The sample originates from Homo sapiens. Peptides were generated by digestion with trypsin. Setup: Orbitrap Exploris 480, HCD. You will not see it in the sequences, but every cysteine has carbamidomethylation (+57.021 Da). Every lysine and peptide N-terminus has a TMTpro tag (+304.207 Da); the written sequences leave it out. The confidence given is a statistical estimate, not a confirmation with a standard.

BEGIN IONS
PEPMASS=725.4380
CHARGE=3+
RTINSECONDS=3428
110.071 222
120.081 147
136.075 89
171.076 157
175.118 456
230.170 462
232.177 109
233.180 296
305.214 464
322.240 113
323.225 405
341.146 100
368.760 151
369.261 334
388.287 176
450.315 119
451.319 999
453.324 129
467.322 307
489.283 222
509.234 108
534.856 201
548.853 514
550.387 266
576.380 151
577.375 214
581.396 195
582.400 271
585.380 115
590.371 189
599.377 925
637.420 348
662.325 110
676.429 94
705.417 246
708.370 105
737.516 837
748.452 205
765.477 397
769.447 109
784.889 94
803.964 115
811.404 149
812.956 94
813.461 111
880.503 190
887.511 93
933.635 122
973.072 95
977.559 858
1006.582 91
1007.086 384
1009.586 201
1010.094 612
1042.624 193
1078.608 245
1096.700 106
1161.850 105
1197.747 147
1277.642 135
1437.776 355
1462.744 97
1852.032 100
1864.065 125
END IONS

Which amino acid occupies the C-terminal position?
Lysine [K].

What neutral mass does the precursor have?
Mass (neutral) 2173.292 Da, computed as (m/z − 1.00728) × 3.

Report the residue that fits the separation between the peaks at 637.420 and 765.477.
Measured gap 128.057 versus residue mass 128.059: a match to glutamine (Q).

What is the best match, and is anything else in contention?
KPVYTPDQSVK (confidence 99%)

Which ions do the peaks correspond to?
imm Y at 136.075, tag ion at 305.214, int PDQ at 341.146, b1^2 at 369.261, y1 at 451.319, b3^2 at 467.322, y6^2 at 489.283, b4^2 at 548.853, y2 at 550.387, b5-H2O^2 at 590.371, b5^2 at 599.377, y3 at 637.420, b7^2 at 705.417, b1 at 737.516, y4-NH3 at 748.452, y4 at 765.477, b8^2 at 769.447, b9-H2O^2 at 803.964, b9^2 at 812.956, b9^2 iso1 at 813.461, y5 at 880.503, b3 at 933.635, y6 at 977.559, y7 at 1078.608, b4 at 1096.700, b5 at 1197.747, y10 at 1437.776

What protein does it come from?
Complement C5 (C5, P01031), residues 132 to 142.